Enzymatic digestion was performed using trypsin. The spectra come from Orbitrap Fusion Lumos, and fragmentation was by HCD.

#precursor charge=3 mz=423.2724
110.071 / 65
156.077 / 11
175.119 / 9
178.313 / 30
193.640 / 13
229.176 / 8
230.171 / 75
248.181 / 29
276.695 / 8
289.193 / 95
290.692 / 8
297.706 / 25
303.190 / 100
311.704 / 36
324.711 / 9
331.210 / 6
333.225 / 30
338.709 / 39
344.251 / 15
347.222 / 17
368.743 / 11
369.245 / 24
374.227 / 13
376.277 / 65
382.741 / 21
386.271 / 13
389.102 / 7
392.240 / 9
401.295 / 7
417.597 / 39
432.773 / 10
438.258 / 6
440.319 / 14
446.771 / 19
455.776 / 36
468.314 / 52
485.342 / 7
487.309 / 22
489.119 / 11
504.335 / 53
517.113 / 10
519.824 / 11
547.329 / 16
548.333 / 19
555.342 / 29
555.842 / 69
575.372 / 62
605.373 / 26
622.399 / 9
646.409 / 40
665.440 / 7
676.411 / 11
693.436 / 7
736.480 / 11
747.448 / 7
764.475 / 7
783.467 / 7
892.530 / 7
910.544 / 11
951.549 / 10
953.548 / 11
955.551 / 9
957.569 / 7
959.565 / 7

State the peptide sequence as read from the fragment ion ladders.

The precursor at m/z 423.2724, charge 3+, has a neutral mass of 1266.795 Da.

Start at 19.018 (water plus a proton) and follow the y series from the C-terminus:
y1 376.277: +357.259 = K(+229.16)
y2 504.335: +128.058 = Q
y3 575.372: +71.037 = A
y4 646.409: +71.037 = A
y5 783.467: +137.058 = H
Gap between the last y ion and the whole peptide (MH+): 484.34 = a gap that fits R + V, after taking off the terminal +229.16 (order open)

We read the b series from the N-terminus, starting from a proton (1.007):
b1 386.271: +385.264 = R with the terminal +229.16
b2 485.342: +99.071 = V
b3 622.399: +137.057 = H
b4 693.436: +71.037 = A
b5 764.475: +71.039 = A
b6 892.530: +128.055 = Q
End of the b ladder to MH+ - H2O: 357.26 = K(+229.16)

So the match is [+229.1629]-RVHAAQK[+229.1629], and its mass works out to 1266.793 Da.

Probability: 99%
Assignments:
110.071 → imm H
193.640 → b1^2
230.171 → whole tag
303.190 → b3-NH3^2
311.704 → b3^2
338.709 → b4-NH3^2
347.222 → b4^2
374.227 → b5-NH3^2
376.277 → y1
382.741 → b5^2
386.271 → b1
392.240 → y5^2
417.597 → p-NH3^3
438.258 → b6-NH3^2
446.771 → b6^2
468.314 → b2-NH3
485.342 → b2
487.309 → y2-NH3
504.335 → y2
575.372 → y3
605.373 → b3-NH3
622.399 → b3
646.409 → y4
665.440 → a4
676.411 → b4-NH3
693.436 → b4
736.480 → a5
747.448 → b5-NH3
764.475 → b5
783.467 → y5
892.530 → b6